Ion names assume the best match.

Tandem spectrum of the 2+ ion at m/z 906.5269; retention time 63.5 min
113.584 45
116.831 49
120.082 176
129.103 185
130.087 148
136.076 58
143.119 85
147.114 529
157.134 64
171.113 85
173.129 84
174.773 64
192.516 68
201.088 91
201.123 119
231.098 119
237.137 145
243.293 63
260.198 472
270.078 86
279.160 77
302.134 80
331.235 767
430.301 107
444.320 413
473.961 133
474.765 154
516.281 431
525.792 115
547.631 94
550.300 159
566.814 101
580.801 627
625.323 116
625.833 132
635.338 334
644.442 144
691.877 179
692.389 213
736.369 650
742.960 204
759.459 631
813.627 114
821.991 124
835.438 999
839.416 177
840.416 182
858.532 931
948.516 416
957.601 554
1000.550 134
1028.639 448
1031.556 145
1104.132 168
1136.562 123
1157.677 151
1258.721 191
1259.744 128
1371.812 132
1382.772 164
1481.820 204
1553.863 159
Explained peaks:
- y(1) +K, 147.114
- y(2) +I, 260.198
- y(3) +A, 331.235
- y(4) +L, 444.320
- y(6) +SI, 644.442
- y(7) +D, 759.459
- y(8) +V, 858.532
- y(9) +V, 957.601
- y(10) +A, 1028.639
- y(11) +E, 1157.677
- y(12) +T, 1258.721
- y(13) +L, 1371.812
- b(14), 1481.820
- y(1)-H2O, 129.103
- y(1)-NH3, 130.087
- internal AV-CO, 143.119
- internal AV, 171.113
- internal SI-CO, 173.129
- internal EA, 201.088
- internal SI, 201.123
- internal TE, 231.098
- internal TEA, 302.134
Best hit: (+42.01)-LADVLTEAVVDSILAIK
Assignment confidence: near certain, 99%
Other candidates: none
PTMs: acetylation on the N-terminus
Theoretical neutral mass: 1811.0292 Da
Backbone bonds with an ion: 12 of 16
Protein match: T-complex protein 1 subunit zeta (CCT6A, P40227)
Neutral mass: 1811.039 Da

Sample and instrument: Organism: Homo sapiens. Fragmentation mode: HCD.